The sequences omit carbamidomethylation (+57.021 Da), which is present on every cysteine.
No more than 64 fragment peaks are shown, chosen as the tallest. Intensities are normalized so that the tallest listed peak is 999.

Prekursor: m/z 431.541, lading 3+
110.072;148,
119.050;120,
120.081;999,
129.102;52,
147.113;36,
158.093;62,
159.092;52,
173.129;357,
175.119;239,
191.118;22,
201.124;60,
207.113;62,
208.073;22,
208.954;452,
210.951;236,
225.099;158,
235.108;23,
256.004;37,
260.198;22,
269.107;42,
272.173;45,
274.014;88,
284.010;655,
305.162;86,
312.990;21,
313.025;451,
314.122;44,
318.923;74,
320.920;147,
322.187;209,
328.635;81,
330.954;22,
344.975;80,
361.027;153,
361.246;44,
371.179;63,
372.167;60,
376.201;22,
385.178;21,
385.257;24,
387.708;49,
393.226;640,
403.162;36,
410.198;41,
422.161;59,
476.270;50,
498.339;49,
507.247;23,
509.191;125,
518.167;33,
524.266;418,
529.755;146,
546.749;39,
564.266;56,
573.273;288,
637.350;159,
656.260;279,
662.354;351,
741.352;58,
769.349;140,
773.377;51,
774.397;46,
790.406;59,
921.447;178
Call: FSHM[Oxidation]HLMAFR, probability 99%
Modified residues: oxidation on M4; Calculated monoisotopic mass: 1291.5954 Da; From protein: S-adenosylmethionine sensor upstream of mTORC1 (SAMTOR, Q1RMZ1); Organism: Homo sapiens; Observed mass: 1291.601 Da
Peak identities: 120.081 = imm F; 393.226 = y3; 524.266 = y4; 573.273 = y9++; 656.260 = b5; 175.119 = y1; 322.187 = y2; 921.447 = y7; 637.350 = y5; 225.099 = SH internal; 110.072 = imm H; 529.755 = y8++; 769.349 = b6; 509.191 = SHM[Oxidation]H internal; 305.162 = y2-NH3; 328.635 = b5++; 207.113 = a2; 158.093 = y1-NH3; 372.167 = b3; 422.161 = HM[Oxidation]H internal; 741.352 = a6; 564.266 = y9-H2O++; 387.708 = y6++; 235.108 = b2; 376.201 = y3-NH3; 385.178 = b6++

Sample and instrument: Sample species: Homo sapiens. Protease: trypsin. Frag. method: HCD.